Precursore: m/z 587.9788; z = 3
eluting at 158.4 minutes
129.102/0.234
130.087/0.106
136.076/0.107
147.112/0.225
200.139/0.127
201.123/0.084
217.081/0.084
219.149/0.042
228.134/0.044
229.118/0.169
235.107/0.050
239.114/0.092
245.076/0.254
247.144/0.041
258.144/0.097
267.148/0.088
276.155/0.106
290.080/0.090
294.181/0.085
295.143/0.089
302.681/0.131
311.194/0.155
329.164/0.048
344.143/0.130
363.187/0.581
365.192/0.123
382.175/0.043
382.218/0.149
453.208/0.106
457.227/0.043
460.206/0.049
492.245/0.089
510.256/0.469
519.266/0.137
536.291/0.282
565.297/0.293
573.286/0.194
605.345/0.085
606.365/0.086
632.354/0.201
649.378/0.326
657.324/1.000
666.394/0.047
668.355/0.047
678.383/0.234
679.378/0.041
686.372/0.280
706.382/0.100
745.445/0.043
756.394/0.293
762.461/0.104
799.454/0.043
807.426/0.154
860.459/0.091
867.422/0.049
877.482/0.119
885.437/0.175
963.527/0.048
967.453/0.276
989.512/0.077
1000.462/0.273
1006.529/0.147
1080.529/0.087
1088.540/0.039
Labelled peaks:
147.112,y1+ +K
276.155,y2+ +E
363.187,y3+ +S
510.256,y4+ +F
657.324,y5+ +F
329.164,y5++
756.394,y6+ +V
885.437,y7+ +E
1000.462,y8+ +D
536.291,b4+
649.378,b5+ +L
762.461,b6+ +L
877.482,b7+ +D
1006.529,b8+ +E
129.102,y1-H2O+
130.087,y1-NH3+
258.144,y2-H2O+
492.245,y4-H2O+
867.422,y7-H2O+
519.266,b4-NH3+
632.354,b5-NH3+
745.445,b6-NH3+
860.459,b7-NH3+
989.512,b8-NH3+
201.123,LD-CO internal
217.081,SE internal
219.149,VF-CO internal
229.118,LD internal
235.107,FS internal
245.076,DE internal
247.144,VF internal
267.148,FF-CO internal
295.143,FF internal
344.143,DEV internal
382.175,FFS internal
457.227,LDEV internal
Best hit: [Carbamyl]-NIHKLLDEVFFSEK
Probability: 0.65
Lower-ranked matches: NIHK[Carbamyl]LLDEVFFSEK - 0.30
Protein: Proteasome subunit alpha type-4 (PSMA4, P25789)

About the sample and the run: Sample from Homo sapiens. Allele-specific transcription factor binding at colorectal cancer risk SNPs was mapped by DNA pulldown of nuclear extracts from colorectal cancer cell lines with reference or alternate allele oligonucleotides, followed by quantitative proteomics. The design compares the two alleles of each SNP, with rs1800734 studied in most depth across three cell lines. Recorded for this sample: strain: LoVo. Proteins were digested with trypsin. Spectra were acquired by HCD fragmentation.